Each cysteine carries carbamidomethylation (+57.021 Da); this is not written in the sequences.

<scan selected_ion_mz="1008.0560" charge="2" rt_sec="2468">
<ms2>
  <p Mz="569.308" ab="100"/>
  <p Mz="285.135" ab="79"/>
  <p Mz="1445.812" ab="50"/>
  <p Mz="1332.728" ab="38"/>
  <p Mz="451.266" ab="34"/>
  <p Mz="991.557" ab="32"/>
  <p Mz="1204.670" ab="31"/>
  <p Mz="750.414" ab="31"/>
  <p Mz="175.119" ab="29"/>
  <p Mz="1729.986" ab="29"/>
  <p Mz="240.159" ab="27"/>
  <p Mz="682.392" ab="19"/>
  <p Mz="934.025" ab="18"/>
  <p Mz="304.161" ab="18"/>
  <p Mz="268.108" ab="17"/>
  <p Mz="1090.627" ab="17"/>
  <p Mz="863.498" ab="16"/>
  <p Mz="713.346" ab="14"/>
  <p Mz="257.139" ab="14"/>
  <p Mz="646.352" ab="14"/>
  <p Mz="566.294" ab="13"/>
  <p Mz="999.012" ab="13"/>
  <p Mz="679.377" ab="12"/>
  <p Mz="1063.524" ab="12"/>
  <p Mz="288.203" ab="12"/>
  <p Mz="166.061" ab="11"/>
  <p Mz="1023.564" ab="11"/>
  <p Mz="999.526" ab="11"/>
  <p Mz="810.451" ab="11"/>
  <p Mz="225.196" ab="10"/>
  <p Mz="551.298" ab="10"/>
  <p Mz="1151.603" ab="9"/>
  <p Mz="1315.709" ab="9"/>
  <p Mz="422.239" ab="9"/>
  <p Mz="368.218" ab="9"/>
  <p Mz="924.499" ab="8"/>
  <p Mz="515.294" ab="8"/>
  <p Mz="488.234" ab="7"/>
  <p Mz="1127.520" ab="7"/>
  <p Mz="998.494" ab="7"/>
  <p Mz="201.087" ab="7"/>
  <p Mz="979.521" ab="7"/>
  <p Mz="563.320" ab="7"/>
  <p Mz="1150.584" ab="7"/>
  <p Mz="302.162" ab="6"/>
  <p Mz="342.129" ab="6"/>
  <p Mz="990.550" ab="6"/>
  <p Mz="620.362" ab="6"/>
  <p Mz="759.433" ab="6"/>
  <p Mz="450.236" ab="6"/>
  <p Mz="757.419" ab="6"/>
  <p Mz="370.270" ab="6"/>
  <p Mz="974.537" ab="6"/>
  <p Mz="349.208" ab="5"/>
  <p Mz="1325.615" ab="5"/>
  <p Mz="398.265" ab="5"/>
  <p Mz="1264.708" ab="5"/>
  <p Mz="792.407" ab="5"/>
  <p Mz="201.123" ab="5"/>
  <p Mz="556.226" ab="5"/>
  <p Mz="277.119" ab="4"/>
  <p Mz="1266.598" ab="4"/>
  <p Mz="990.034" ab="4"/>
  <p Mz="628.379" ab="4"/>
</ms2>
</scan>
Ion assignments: y1 (175.119), y2 (288.203), y3 (451.266), y4 (566.294), y5 (679.377), y6 (750.414), y7 (863.498), y8 (991.557), y9 (1090.627), y10 (1204.670), y11 (1332.728), y12 (1445.812), y8-NH3 (974.537), y11-NH3 (1315.709)
Proposed peptide: RFHKLQNVQIALDYLR as its M+1 isotope, probability 75%; else R(cit)FHKLQNVQIALDYLR, probability 15%
Source protein: Plectin (PLEC, Q15149) | Position in protein: 233-248 | Precursor neutral mass: 2014.097 Da (M+1 peak)

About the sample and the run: The sample comes from Homo sapiens. Conditions of this sample: material: protein complex of calmodulin and plectin actin-binding domain; treatment: cross-linking with DSS (disuccinimidyl suberate); method: LC-MS/MS, Q Exactive. Note that fragmentation was by HCD.